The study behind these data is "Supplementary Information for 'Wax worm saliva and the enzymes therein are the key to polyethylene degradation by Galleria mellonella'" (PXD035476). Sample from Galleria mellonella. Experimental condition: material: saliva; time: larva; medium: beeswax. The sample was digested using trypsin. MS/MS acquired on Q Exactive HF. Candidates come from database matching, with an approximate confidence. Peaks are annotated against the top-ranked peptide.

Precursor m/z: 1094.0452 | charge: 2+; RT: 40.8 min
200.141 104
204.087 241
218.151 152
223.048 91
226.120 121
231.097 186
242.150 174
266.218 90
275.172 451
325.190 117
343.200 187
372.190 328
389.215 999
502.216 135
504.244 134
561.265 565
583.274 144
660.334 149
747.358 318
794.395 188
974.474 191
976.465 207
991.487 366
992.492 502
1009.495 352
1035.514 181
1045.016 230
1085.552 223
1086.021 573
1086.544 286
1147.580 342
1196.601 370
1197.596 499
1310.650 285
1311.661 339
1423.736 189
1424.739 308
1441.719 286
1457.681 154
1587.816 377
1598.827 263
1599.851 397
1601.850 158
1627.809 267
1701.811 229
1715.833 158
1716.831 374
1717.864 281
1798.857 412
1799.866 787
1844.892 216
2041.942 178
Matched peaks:
| m/z | ion |
|---|---|
| 200.141 | y2-H2O |
| 218.151 | y2 |
| 231.097 | internal TE |
| 242.150 | b3 |
| 275.172 | y3 |
| 325.190 | b4-H2O |
| 343.200 | b4 |
| 372.190 | y4-NH3 |
| 389.215 | y4 |
| 504.244 | y5 |
| 561.265 | y6 |
| 583.274 | b6-H2O |
| 660.334 | y7 |
| 747.358 | y8 |
| 974.474 | y10-NH3 |
| 976.465 | b18-H2O²⁺ |
| 991.487 | y10 |
| 1035.514 | y19-H2O²⁺ |
| 1147.580 | y11 |
| 1196.601 | b10 |
| 1197.596 | b10 13C |
| 1310.650 | y12 |
| 1311.661 | y12 13C |
| 1423.736 | y13 |
| 1424.739 | y13 13C |
| 1715.833 | y15 |
| 1798.857 | b16 |
| 1799.866 | b16 13C |
| 1844.892 | y16 |
Rank 1: VAATEEYLYRPFSVGDNGAK, 99%
Chemical formula: C98H147N25O32
Matched intensity: 60%
Backbone bonds with an ion: 14 of 19
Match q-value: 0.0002
Protein: Apolipophorin isoform X1 (LOC113521068, A0A6J1X726)
Residues: 232-251